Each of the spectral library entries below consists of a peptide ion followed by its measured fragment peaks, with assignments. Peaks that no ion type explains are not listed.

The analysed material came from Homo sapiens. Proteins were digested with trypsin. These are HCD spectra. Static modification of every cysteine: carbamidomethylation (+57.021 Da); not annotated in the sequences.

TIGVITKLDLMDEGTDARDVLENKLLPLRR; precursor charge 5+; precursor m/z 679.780
104.05; 24 imm. M
129.10; 379 internal GV-CO
157.10; 36 internal GV
175.12; 165 y1
187.14; 999 a2
197.13; 22 b2-H2O
199.18; 36 internal LL-CO
201.12; 75 internal LD-CO
212.14; 25 internal TK-H2O
215.14; 201 b2
227.18; 37 internal LL
229.12; 35 internal LD
230.15; 123 internal TK
270.18; 66 internal IGV
272.16; 73 b3
343.24; 43 a4
353.22; 19 b4-H2O
371.23; 63 b4
505.33; 45 y8++
524.33; 31 y4-NH3
541.36; 75 y4
565.01; 138 y14+++
654.44; 30 y5
656.04; 43 y17+++
675.93; 31 y11++
699.06; 76 y18+++
699.39; 122 y18+++ isotope
737.40; 53 y19+++
767.53; 21 y6
781.08; 55 y20+++
818.78; 86 y21+++
847.02; 37 y14++
857.12; 111 y22+++
894.81; 145 y23+++
937.52; 43 y24+++
984.54; 42 b27+++
ID confidence: very strong, 99%

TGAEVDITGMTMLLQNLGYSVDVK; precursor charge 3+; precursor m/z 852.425
129.10; 160 y1-H2O
130.09; 301 y1-NH3
147.11; 403 y1
159.08; 280 b2
187.11; 85 internal SV
205.10; 76 internal MT-CO
230.11; 161 b3
233.09; 76 internal MT
242.15; 57 internal LQ
243.11; 115 internal QN
246.18; 666 y2
302.13; 276 internal SVD
341.14; 113 b4-H2O
359.15; 344 b4
361.21; 564 y3
440.21; 74 b5-H2O
458.22; 95 b5
460.28; 162 y4
547.31; 344 y5
555.24; 100 b6-H2O
573.25; 103 b6
686.33; 101 b7
710.37; 150 y6
767.39; 999 y7
880.47; 101 y8
977.48; 87 y9-NH3
994.51; 298 y9
1058.48; 287 b11-H2O
1105.56; 329 y10-NH3
ID confidence: very strong, 99%

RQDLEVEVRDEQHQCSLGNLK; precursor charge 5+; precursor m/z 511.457
101.07; 53 imm. Q
102.06; 226 imm. E
110.07; 170 imm. H
129.10; 206 y1-H2O
130.09; 155 y1-NH3
147.11; 272 y1
173.13; 52 internal SL-CO
183.11; 75 internal SL-H2O
200.60; 45 b3++
201.12; 114 internal SL
229.12; 46 internal DL
260.20; 80 y2
285.17; 107 b2
383.17; 70 b3-NH3
400.19; 999 b3
431.26; 84 y4
513.28; 322 b4
528.77; 73 y9++
561.94; 116 y14+++
562.27; 167 y14+++ isotope
604.96; 256 y15+++
631.38; 54 y6
637.98; 399 y16+++
642.32; 220 b5
681.00; 261 y17+++
791.41; 107 y7
919.47; 53 y8
ID confidence: very strong, 99%